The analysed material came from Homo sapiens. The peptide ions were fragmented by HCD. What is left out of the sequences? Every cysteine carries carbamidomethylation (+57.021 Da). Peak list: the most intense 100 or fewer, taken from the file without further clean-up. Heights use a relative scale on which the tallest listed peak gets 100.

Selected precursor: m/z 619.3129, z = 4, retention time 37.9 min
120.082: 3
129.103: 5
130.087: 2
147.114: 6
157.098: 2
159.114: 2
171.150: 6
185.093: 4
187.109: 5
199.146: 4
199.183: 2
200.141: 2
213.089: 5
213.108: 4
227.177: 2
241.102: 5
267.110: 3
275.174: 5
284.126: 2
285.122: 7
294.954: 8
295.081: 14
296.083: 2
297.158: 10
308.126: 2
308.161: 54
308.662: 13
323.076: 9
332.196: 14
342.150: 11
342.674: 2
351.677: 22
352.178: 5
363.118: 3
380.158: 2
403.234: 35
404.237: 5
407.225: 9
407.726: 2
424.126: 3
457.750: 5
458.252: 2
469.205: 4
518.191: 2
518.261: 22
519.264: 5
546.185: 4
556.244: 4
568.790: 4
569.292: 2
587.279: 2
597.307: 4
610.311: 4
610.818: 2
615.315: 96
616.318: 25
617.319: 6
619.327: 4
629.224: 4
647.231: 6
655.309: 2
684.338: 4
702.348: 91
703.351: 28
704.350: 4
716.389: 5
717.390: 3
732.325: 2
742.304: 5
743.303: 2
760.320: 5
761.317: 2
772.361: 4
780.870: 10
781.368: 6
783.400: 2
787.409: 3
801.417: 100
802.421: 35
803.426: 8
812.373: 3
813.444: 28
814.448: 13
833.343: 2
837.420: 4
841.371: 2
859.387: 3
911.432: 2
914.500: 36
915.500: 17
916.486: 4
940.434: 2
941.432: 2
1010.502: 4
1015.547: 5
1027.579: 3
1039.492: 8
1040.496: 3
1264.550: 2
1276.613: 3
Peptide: IRENISEWRN[+0.9840]CTIVSPDAGGAK
Chance of being right: 50%
Close rivals: IREN[+0.9840]ISEWRNCTIVSPDAGGAK (confidence 45%)
Neutral mass: 2473.222 Da
Peak labels, assuming the first:
y1-H2O: 129.103
y1-NH3: 130.087
y1: 147.114
SP-CO internal: 157.098
VS-CO internal: 159.114
SP internal: 185.093
VS internal: 187.109
y2-H2O: 200.141
PD internal: 213.089
y3: 275.174
PDA internal: 284.126
y7²⁺: 308.161
y7²⁺+i: 308.662
y4: 332.196
y8-H2O²⁺: 342.674
y8²⁺: 351.677
y8²⁺+i: 352.178
y5: 403.234
y5+i: 404.237
y10²⁺: 457.750
y10²⁺+i: 458.252
PDAGGA internal: 469.205
y6: 518.261
y6+i: 519.264
y7-H2O: 597.307
y7: 615.315
y7+i: 616.318
y7+2i: 617.319
y8-H2O: 684.338
y8: 702.348
y8+i: 703.351
y8+2i: 704.350
b12-NH3²⁺: 772.361
b12²⁺: 780.870
b12²⁺+i: 781.368
y9-H2O: 783.400
y9: 801.417
y9+i: 802.421
y9+2i: 803.426
b13²⁺: 837.420
y10: 914.500
y10+i: 915.500
y11: 1015.547